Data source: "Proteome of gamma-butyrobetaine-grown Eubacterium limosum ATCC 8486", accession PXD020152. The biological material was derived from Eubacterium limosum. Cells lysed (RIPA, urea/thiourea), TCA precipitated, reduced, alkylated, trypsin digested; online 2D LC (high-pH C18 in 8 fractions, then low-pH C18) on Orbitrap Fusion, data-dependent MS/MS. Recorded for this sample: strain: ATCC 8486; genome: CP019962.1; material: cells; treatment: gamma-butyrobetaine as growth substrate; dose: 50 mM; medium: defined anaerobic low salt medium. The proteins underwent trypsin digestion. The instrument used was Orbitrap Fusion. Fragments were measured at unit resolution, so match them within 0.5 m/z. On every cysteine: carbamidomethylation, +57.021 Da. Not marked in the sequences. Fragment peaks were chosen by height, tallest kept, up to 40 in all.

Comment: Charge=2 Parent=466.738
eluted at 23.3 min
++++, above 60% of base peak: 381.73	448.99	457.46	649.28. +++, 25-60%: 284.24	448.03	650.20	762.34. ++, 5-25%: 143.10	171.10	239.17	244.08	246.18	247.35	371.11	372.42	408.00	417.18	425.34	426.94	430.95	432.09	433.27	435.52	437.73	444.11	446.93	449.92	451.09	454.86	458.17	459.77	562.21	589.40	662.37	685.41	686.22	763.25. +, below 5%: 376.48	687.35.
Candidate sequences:
1. GLISEEER (99%)
PTMs: none | Calculated mass: 931.4611 Da | Bonds covered: 4 of 7 | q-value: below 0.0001 | Protein match: DNA-directed RNA polymerase subunit beta' (rpoC, A0ABT5US91) | Location: 667-674 | Taxon: Eubacterium limosum | Measured neutral mass: 931.461 Da | Residues the ladder does not order: G1-L2, E6-R8
Explained peaks:
  143.10 a2+
  171.10 b2+
  284.24 b3+
  371.11 b4+
  381.73 y6++
  433.27 y3+
  457.46 parent-H2O++
  562.21 y4+
  649.28 y5+
  650.20 y5+ 13C
  762.34 y6+
  763.25 y6+ 13C